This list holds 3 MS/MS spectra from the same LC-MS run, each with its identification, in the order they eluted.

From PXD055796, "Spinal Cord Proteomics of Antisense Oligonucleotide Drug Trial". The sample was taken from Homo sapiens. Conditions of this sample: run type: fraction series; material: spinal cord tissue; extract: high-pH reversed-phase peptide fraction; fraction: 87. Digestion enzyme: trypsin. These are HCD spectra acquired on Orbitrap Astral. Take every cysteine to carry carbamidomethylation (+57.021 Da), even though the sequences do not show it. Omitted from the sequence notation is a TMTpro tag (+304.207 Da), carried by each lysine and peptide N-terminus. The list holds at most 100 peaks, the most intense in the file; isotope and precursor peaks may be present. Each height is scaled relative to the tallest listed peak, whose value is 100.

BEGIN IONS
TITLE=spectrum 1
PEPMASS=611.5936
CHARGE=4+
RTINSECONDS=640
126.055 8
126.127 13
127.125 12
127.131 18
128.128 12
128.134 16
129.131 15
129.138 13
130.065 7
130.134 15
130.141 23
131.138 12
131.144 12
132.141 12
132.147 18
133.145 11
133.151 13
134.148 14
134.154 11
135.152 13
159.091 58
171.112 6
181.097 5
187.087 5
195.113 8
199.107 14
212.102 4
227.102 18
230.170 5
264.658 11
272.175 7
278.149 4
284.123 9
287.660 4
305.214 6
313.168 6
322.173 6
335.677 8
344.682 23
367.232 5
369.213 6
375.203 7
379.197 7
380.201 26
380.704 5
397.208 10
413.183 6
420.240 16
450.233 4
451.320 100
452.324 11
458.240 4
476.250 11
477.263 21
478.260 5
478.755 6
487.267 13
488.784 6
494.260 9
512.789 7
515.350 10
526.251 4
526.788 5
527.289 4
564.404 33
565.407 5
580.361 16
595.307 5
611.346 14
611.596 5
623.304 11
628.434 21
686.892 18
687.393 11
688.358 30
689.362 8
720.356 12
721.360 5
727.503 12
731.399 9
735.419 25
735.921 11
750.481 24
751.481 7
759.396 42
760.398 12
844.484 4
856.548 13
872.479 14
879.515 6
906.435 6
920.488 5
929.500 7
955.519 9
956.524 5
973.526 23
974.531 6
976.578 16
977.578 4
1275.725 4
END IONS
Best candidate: DGPNALTPPPTTPEWIK with an M+1 precursor
Certainty: 99%
Cleavages seen: 12 of 16; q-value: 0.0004; Protein match: Sodium/potassium-transporting ATPase subunit alpha-1 (ATP1A1, P05023)
Annotation:
y1: 451.320
y2: 564.404
y3: 750.481
y5: 976.578
y8: 1275.725
y9(2+): 686.892
y10(2+): 735.419
b1: 420.240
b2: 477.263
b4: 688.358
b5: 759.396
b6: 872.479
b7: 973.526
y3-NH3(2+): 367.232
b7-H2O: 955.519
a5: 731.399
a6: 844.484
precursor(4+): 611.346
internal-TP-CO: 171.112
internal-TP-H2O: 181.097
internal-PP: 195.113
internal-TP: 199.107
internal-PN: 212.102
internal-PE: 227.102
internal-PPTT: 397.208
internal-PEW: 413.183
internal-PPPTT: 494.260
internal-PTTPE: 526.251
internal-PPTTPE: 623.304
imm W: 159.091
tag ion: 305.214
reporter: 126.127
reporter: 127.125
reporter: 127.131
reporter: 128.128
reporter: 128.134
reporter: 129.131
reporter: 129.138
reporter: 130.134
reporter: 130.141
reporter: 131.138
reporter: 131.144
reporter: 132.141
reporter: 132.147
reporter: 133.145
reporter: 133.151
reporter: 134.148
reporter: 134.154
reporter: 135.152
y1 isotope: 452.324
y2 isotope: 565.407
precursor(4+) isotope: 611.596
y9(2+) isotope: 687.393
b4 isotope: 689.362
y10(2+) isotope: 735.921
y3 isotope: 751.481
b5 isotope: 760.398
b7-H2O isotope: 956.524
b7 isotope: 974.531
y5 isotope: 977.578

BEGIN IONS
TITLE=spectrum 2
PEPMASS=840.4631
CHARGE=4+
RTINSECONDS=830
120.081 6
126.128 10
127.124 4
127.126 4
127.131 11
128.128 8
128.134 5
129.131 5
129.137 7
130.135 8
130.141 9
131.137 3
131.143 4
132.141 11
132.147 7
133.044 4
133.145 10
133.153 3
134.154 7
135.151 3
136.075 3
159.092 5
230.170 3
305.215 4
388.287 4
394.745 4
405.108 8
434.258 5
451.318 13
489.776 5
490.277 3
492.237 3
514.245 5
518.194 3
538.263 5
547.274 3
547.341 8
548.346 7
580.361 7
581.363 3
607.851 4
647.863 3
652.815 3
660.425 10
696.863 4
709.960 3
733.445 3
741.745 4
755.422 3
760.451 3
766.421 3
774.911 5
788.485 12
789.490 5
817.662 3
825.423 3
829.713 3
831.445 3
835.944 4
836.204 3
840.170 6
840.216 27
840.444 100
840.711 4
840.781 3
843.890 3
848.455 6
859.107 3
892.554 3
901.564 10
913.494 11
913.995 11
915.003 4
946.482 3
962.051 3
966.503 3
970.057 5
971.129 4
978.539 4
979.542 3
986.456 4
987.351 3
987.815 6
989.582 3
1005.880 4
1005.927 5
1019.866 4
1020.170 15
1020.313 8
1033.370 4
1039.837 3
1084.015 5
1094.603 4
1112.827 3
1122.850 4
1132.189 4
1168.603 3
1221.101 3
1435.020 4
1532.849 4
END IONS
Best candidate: ELLQLCEDLIWNKDPEATEK with an M+2 precursor
Certainty: 99%
Cleavages seen: 10 of 19; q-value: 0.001; Protein match: Methionine synthase (MTR, Q99707)
Annotation:
y1: 451.318
y2: 580.361
y6: 978.539
y6(2+): 489.776
y10(2+): 913.494
y11(2+): 970.057
b1: 434.258
b2: 547.341
b3: 660.425
b4: 788.485
b5: 901.564
internal-CED: 405.108
internal-LCED: 518.194
internal-WNKD: 848.455
imm C(cam): 133.044
imm W: 159.092
tag ion: 305.215
reporter: 126.128
reporter: 127.124
reporter: 127.126
reporter: 127.131
reporter: 128.128
reporter: 128.134
reporter: 129.131
reporter: 129.137
reporter: 130.135
reporter: 130.141
reporter: 131.137
reporter: 131.143
reporter: 132.141
reporter: 132.147
reporter: 133.145
reporter: 133.153
reporter: 134.154
reporter: 135.151
y6(2+) isotope: 490.277
b2 isotope: 548.346
y2 isotope: 581.363
b4 isotope: 789.490
y10(2+) isotope: 913.995
y6 isotope: 979.542

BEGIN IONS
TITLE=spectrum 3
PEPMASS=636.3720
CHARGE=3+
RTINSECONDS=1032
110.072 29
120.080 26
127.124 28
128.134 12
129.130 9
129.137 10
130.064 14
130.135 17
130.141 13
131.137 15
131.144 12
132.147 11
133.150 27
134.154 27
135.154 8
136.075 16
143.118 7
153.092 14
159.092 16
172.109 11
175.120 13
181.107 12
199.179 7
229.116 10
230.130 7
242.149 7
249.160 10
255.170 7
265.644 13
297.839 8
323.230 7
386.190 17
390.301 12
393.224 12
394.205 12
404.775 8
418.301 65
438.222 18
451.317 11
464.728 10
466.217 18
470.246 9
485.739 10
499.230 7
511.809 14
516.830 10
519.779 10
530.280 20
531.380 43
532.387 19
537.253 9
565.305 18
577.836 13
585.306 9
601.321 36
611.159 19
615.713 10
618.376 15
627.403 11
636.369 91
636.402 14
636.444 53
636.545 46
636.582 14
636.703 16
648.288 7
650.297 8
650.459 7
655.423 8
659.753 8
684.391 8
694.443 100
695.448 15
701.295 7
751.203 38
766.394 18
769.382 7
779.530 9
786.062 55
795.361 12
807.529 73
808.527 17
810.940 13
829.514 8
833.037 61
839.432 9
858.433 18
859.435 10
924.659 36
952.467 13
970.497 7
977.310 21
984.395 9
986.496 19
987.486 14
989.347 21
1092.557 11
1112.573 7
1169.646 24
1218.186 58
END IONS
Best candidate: ILYLIQAWAHAFR with an M+1 precursor
Certainty: 99%
Cleavages seen: 11 of 12; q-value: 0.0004; Protein match: Hepatocyte growth factor-regulated tyrosine kinase substrate (HGS, O14964)
Annotation:
y1: 175.120
y3: 393.224
y4: 530.280
y4(2+): 265.644
y5: 601.321
y6(2+): 394.205
y7: 858.433
y8: 986.496
b1: 418.301
b2: 531.380
b3: 694.443
b4: 807.529
a1: 390.301
a4: 779.530
internal-AWAH: 466.217
imm H: 110.072
imm F: 120.080
imm Y: 136.075
imm W: 159.092
reporter: 127.124
reporter: 128.134
reporter: 129.130
reporter: 129.137
reporter: 130.135
reporter: 130.141
reporter: 131.137
reporter: 131.144
reporter: 132.147
reporter: 133.150
reporter: 134.154
reporter: 135.154
b2 isotope: 532.387
b3 isotope: 695.448
b4 isotope: 808.527
y7 isotope: 859.435